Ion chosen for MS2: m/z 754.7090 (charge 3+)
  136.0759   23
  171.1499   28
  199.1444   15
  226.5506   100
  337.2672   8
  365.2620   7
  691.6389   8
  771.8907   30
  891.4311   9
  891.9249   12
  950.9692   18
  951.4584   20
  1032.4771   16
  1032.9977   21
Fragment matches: 771.8907: y14++ | 950.9692: y17++ +TQE | 1032.4771: y18++ +Y | 199.1444: b2 +VV | 891.4311: y16-H2O++ | 891.9249: y16-NH3++ | 171.1499: a2 | 136.0759: Y immonium
Candidate: VVYTQEPEVWTAADDGAVRR (prob. 0.60)

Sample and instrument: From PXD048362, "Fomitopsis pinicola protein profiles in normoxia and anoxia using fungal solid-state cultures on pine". Organism of origin: Fomitopsis pinicola. Enzyme: trypsin. Spectrometer: Orbitrap Exploris 480.